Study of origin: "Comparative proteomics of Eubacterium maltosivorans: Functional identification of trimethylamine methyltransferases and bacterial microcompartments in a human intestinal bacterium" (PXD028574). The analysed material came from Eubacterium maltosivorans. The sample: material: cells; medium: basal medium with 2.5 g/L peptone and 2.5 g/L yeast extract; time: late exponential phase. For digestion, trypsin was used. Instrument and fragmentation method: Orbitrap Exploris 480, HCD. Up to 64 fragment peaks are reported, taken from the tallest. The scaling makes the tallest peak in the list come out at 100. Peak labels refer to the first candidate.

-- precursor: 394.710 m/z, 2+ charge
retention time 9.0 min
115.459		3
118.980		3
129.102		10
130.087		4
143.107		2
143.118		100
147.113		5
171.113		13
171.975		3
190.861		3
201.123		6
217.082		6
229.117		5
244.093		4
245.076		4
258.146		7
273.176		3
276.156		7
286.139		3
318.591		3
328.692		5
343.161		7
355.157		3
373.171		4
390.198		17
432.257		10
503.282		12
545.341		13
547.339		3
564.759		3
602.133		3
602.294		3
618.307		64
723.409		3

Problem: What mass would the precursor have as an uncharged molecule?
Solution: 787.405 Da [(m/z − 1.00728) × 2].

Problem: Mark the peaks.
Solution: y1 at 147.113 | y2 at 276.156 | y3 at 390.198 | y4 at 503.282 | y5 at 618.307 | b2 at 171.113 | b3 at 286.139 | y1-18 at 129.102 | y1-17 at 130.087 | y3-17 at 373.171 | a2 at 143.118 | a3 at 258.146 | internal-ID-28 at 201.123 | internal-ID at 229.117 | internal-NE at 244.093 | internal-DIN at 343.161

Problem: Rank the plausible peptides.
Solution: GIDINEK [almost certain]

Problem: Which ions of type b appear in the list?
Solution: b2 and b3.

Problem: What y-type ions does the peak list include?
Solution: y1, y2, y3, y4 and y5.

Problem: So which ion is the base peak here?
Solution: At m/z 143.118: a2, corresponding to the first 2 residues (GI), charge 1+, minus CO.

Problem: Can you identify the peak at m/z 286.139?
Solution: m/z 286.139, ion b3, the first 3 residues (GID), charge 1+.